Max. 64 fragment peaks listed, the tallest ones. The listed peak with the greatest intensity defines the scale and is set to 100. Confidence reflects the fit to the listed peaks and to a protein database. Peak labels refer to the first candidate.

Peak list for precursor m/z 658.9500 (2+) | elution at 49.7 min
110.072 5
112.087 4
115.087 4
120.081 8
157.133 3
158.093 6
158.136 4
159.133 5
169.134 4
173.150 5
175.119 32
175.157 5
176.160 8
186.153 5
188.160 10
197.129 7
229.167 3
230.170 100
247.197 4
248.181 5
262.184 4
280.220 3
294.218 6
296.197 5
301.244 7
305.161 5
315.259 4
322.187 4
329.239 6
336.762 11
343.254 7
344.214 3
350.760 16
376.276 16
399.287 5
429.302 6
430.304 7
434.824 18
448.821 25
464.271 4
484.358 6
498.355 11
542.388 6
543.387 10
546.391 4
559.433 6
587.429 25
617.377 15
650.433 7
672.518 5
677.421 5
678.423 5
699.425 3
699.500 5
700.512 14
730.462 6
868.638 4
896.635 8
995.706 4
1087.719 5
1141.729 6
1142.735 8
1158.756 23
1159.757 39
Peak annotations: 175.119 (y1) | 322.187 (y2) | 617.377 (y5) | 730.462 (y6) | 587.429 (b1) | 700.512 (b2) | 896.635 (b4) | 448.821 (b4 2+) | 995.706 (b5) | 498.355 (b5 2+) | 158.093 (y1-NH3) | 305.161 (y2-NH3) | 559.433 (a1) | 672.518 (a2) | 868.638 (a4) | 650.433 (precursor-NH3 2+) | 296.197 (internal PVV) | 112.087 (Imm-R-NH3) | 120.081 (Imm-F) | 230.170 (tag ion)
Matches: {"(+229.16)-K(+229.16)IPVVFR": "confident, 99%"}
Calculated mass: 1315.8746 Da; Precursor error: +8.3 ppm; Matched intensity: 47%; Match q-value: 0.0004; Species: Mus musculus; Order taken from the database: P3-V4

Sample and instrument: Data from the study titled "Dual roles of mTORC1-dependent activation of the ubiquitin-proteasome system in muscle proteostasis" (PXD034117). Sample from Mus musculus. Protease used: trypsin. Mass spectrometer used: Q Exactive HF.